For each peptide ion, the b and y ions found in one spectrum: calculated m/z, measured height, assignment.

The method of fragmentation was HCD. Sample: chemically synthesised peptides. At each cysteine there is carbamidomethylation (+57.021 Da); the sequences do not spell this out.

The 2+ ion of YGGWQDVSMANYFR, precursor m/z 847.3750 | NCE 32
175.119 23 y1
221.092 13 b2
278.114 22 b3
322.187 11 y2
464.193 12 b4
485.251 11 y3
494.239 2 y8^2
592.251 6 b5
599.294 12 y4
670.331 27 y5
707.278 4 b6
801.371 24 y6
888.403 100 y7
987.472 47 y8
1102.499 72 y9
1230.557 49 y10
1416.636 4 y11
1473.658 3 y12
1530.679 3 y13

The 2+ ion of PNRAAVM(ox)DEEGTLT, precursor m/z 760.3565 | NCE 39
120.066 12 y1
212.103 11 b2
233.150 45 y2
368.204 45 b3
378.695 27 b7^2
436.208 98 b8^2
439.241 22 b4
500.729 29 b9^2
510.278 56 b5
565.251 9 b10^2
593.761 6 b11^2
609.347 100 b6
756.382 33 b7
871.409 59 b8
1000.452 29 b9
1129.494 13 b10
1186.516 15 b11
1287.563 6 b12

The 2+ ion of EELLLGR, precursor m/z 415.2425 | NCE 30
175.119 20 y1
232.140 54 y2
259.092 18 b2
345.224 100 y3
458.309 81 y4
571.393 58 y5
700.435 7 y6

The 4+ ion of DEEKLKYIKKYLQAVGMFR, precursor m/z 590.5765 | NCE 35
175.119 7 y1
245.077 15 b2
305.163 10 y5^2
322.187 8 y2
374.119 4 b3
453.228 7 y3
453.732 3 b7^2
502.214 2 b4
510.249 100 y4
517.964 4 b12^3
539.638 3 y13^3
560.650 4 b13^3
574.322 1 b9^2
582.336 3 y14^3
584.329 10 b14^3
606.832 3 y10^2
609.318 27 y5
615.298 5 b5
617.352 4 b15^3
620.031 2 y15^3
662.729 3 y16^3
670.879 5 y11^2
680.355 22 y6
705.743 6 y17^3
719.901 2 b11^2
727.421 3 y12^2
743.393 3 b6
776.443 4 b12^2
808.413 3 y7
808.953 2 y13^2
840.472 3 b13^2
875.991 6 b14^2
906.457 1 b7
921.497 1 y8

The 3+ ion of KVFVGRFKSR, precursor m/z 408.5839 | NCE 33
175.119 17 y1
228.171 1 b2
262.151 2 y2
375.722 5 y6^2
390.246 2 y3
425.256 12 y7^2
498.791 100 y8^2
537.314 5 y4
548.325 93 y9^2
834.498 2 b7

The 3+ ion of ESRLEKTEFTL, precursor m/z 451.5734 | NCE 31
132.102 100 y1
233.150 15 y2
373.183 6 b3
422.730 8 b7^2
486.267 12 b4
487.251 16 b8^2
560.785 5 b9^2
611.309 6 b10^2
615.310 32 b5
743.405 17 b6
844.452 13 b7
973.495 10 b8

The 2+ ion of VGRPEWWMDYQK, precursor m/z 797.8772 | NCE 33
147.113 25 y1
157.097 2 b2
275.171 13 y2
313.198 22 b3
363.190 1 b6^2
438.235 23 y3
456.230 6 b7^2
521.750 2 b8^2
539.294 16 b5
553.262 10 y4
579.263 17 b9^2
660.795 4 b10^2
684.302 7 y5
719.832 2 y10^2
725.373 20 b6
748.343 3 y11^2
870.381 5 y6
911.452 20 b7
1042.493 18 b8
1056.461 4 y7
1157.520 100 b9
1282.556 8 y9
1320.583 25 b10
1448.642 13 b11

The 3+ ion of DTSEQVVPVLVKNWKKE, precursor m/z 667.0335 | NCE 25
148.060 5 y1
217.082 100 b2
276.155 21 y2
304.114 8 b3
404.250 3 y3
416.737 2 y6^2
433.157 16 b4
466.272 2 y7^2
522.814 3 y8^2
561.215 15 b5
572.348 1 y9^2
590.330 4 y4
620.874 82 y10^2
660.284 13 b6
670.408 80 y11^2
704.373 5 y5
705.385 2 b13^2
719.943 68 y12^2
759.352 3 b7
783.972 62 y13^2
832.468 5 y6
848.493 25 y14^2
892.009 44 y15^2
931.536 4 y7
1044.620 3 y8
1240.741 22 y10
1339.810 2 y11

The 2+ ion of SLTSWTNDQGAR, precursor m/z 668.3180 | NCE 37
175.119 23 y1
201.123 67 b2
246.156 4 y2
302.171 14 b3
303.178 18 y3
389.203 2 b4
431.236 86 y4
546.263 17 y5
660.306 41 y6
761.354 100 y7
947.433 48 y8
1034.465 46 y9
1135.513 33 y10